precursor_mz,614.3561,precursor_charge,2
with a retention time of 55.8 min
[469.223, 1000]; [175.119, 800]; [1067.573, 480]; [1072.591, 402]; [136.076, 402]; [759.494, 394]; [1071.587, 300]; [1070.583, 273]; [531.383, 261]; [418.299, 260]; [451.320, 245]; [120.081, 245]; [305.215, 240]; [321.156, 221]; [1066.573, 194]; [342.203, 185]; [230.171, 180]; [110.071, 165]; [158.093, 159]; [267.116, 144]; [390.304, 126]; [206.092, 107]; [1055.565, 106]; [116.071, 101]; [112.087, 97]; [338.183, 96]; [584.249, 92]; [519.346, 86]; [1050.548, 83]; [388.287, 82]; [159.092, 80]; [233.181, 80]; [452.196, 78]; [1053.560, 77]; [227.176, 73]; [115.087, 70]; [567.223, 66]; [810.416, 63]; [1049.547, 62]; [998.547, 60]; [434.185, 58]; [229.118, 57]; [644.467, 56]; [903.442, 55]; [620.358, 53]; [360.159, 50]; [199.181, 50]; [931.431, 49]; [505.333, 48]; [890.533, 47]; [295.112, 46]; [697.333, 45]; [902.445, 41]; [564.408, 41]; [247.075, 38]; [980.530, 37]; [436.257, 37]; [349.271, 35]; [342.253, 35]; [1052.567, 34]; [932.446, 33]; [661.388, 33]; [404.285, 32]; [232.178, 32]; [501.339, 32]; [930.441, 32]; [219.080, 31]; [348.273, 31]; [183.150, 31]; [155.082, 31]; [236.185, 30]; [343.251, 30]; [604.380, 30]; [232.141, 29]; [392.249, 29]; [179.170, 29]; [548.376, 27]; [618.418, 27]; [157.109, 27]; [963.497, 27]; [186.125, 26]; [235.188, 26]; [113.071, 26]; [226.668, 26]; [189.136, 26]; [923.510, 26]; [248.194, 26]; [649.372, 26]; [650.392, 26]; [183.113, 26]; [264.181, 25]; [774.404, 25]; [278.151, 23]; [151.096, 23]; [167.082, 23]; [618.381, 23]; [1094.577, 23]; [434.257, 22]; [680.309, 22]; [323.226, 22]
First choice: [+304.2071]-LLLDMYR
Certainty: confident, 98%
Mods: a TMTpro tag on the N-terminus
Chemical formula: C50[13C]7H95N11[15N]2O14S
Monoisotopic mass: 1226.7018 Da
Precursor mass error: -3.4 ppm
Intensity explained: 51%
Ion assignments: y1+ at 175.119 | y2+ at 338.183 | y3+ at 469.223 | y4+ at 584.249 | y5+ at 697.333 | y6+ at 810.416 | b1+ at 418.299 | b2+ at 531.383 | b3+ at 644.467 | b4+ at 759.494 | b5+ at 890.533 | y1-H2O+ at 157.109 | y1-NH3+ at 158.093 | y2-NH3+ at 321.156 | y3-NH3+ at 452.196 | y4-NH3+ at 567.223 | y5-NH3+ at 680.309 | a1+ at 390.304 | internal-LL-CO at 199.181 | internal-DM-CO at 219.080 | internal-LL at 227.176 | internal-LD at 229.118 | internal-DM at 247.075 | internal-MY-CO at 267.116 | internal-MY at 295.112 | internal-LLD at 342.203 | internal-LDM at 360.159 | immonium R-NH3 at 112.087 | immonium Y at 136.076 | tag ion at 305.215

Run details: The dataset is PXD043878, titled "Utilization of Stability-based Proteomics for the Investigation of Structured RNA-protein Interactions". The sample under study is from Homo sapiens. Experimental condition: strain: LNCaP; material: nuclear lysate. Cleavage enzyme: trypsin. The instrument in this experiment was Orbitrap Exploris 480; ions were fragmented by HCD.